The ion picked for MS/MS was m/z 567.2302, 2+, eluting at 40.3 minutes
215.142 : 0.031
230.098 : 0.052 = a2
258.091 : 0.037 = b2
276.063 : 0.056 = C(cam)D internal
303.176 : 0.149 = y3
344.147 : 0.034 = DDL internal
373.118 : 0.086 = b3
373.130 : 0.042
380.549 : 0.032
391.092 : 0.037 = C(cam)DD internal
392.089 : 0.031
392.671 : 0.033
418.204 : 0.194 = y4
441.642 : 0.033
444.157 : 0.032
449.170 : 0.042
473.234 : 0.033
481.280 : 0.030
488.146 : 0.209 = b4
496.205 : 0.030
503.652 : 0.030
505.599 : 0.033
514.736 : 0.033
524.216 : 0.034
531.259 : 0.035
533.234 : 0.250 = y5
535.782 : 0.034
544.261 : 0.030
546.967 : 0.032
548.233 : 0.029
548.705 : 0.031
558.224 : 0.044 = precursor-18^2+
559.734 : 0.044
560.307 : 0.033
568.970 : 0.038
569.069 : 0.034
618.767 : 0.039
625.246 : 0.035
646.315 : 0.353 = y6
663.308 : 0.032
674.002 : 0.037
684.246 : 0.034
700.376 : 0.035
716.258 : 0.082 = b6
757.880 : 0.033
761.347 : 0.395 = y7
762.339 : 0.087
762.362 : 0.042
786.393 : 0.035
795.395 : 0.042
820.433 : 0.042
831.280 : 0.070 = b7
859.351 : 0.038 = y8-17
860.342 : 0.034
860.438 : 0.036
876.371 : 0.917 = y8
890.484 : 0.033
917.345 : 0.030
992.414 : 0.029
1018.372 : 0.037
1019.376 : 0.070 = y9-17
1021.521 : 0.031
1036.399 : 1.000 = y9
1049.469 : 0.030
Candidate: PC(cam)DDLDDGAR
Reliability: very strong
Modifications: carbamidomethylation on C2 | Calculated monoisotopic mass: 1132.4455 Da | Precursor error: +0.3 ppm | Explained intensity: 72% | Cleavages seen: 7 of 9 | Neutral mass: 1132.446 Da | Peptide ends: one end was not made by the enzyme | Order taken from the database: G8-R10

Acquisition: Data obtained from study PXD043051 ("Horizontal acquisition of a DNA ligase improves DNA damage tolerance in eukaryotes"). Source species: Adineta vaga. Sample details: material: whole animal soluble protein extract. For digestion, trypsin was used. Mass spectrometer used: timsTOF Pro.